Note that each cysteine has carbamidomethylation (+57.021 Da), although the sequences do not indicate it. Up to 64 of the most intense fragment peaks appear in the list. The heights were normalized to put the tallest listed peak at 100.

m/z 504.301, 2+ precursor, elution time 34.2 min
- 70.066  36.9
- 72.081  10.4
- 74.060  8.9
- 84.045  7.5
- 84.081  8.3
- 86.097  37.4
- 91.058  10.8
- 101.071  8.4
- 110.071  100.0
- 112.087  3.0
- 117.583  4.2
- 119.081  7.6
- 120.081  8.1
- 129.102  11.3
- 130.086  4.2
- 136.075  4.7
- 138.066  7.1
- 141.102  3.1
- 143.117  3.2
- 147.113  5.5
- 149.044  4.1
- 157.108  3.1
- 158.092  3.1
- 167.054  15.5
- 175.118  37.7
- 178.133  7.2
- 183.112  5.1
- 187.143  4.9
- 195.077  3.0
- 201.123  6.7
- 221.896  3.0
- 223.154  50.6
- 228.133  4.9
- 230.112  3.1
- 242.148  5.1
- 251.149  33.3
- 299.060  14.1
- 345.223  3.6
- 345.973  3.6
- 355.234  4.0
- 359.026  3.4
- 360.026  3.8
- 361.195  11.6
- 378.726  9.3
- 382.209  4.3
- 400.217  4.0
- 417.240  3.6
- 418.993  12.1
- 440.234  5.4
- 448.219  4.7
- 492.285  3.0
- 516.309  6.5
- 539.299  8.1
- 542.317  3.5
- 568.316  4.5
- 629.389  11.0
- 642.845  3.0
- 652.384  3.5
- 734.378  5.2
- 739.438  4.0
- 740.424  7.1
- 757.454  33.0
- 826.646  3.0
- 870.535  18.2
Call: HLQLVLER, probability 0.99
Monoisotopic mass: 1006.5924 Da; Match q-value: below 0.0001; From protein: Putative Cytochrome P450 (NITMOv2_0520, A0A0K2G7L5); Measured neutral mass: 1006.587 Da
Peak assignments:
72.081  imm. V
84.045  imm. E-H2O
86.097  imm. L/I
101.071  imm. Q
110.071  imm. H
112.087  imm. R-NH3
157.108  y1-H2O+
158.092  y1-NH3+
175.118  y1+
223.154  a2+
242.148  int(LQ)
251.149  b2+
355.234  int(LQL)
361.195  b3-H2O+
400.217  y3-NH3+
417.240  y3+
492.285  b4+
516.309  y4+
629.389  y5+
739.438  y6-H2O+
740.424  y6-NH3+
757.454  y6+
870.535  y7+

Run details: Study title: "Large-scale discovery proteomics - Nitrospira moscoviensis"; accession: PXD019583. Taxon: Nitrospira moscoviensis. Deep discovery proteomics of the nitrite-oxidizing bacterium Nitrospira moscoviensis grown on nitrite in a membrane bioreactor, to confirm expression of a genome-scale metabolic model. A soluble/whole-cell protein digest was split into 8 high pH reversed-phase fractions, and a membrane protein fraction was digested with five protease schemes; each was injected in duplicate. Sample details: run type: fraction series; strain: M-1; genome: NZ_CP011801.1; material: cells; medium: NOB mineral salts medium with nitrite; setting: membrane bioreactor, steady state; extract: soluble protein fraction, high pH reversed-phase fractionated; fraction: high pH fraction 8. Digestion: trypsin. The mass spectrometer used for acquisition was Q Exactive.